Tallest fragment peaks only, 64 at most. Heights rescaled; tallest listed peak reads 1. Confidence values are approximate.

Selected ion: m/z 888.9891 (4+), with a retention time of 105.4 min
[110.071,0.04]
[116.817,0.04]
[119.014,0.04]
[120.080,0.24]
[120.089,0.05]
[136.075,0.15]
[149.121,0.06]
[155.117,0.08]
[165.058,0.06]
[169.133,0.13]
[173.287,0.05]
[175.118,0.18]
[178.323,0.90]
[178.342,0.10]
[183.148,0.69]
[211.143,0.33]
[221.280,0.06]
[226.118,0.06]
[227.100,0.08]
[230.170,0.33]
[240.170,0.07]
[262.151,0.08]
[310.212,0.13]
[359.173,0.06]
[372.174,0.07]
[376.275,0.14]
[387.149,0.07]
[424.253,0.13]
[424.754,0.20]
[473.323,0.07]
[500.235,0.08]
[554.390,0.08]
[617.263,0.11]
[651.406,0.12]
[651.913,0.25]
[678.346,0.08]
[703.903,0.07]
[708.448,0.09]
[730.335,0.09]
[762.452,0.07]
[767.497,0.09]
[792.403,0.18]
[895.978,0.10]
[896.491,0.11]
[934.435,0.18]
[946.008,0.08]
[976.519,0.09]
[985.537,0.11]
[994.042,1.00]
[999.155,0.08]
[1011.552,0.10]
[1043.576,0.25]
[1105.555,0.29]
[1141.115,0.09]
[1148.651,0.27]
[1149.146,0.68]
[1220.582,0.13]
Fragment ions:
175.118: y1
678.346: y5
792.403: y6
976.519: y8
1105.555: y9
1220.582: y10
895.978: y13 2+
994.042: y15 2+
1043.576: y16 2+
1148.651: y18 2+
359.173: b3
617.263: b5
730.335: b6
934.435: b8
985.537: y15-NH3 2+
310.212: internal-PIV
372.174: internal-EEI
387.149: internal-QEE
500.235: internal-QEEI
767.497: internal-PVK[TMT6plex]NV
120.080: immonium F
230.170: whole tag
1149.146: y18 2+ M+1
Proposed sequence: VMQEEIFGPILPIVPVK[TMT6plex]NVDEAINFINER [confident, 99%]
PTMs: a TMT 6/10/11-plex tag on K17; Error: +0.2 ppm; Intensity explained: 50%; Bond coverage: 14 of 28; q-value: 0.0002; Species: Homo sapiens

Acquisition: Origin (species): Homo sapiens. Conditions of this sample: material: cultured cells. Peptides were produced with trypsin as the protease. Acquisition details: instrument Orbitrap Fusion Lumos, fragmentation HCD.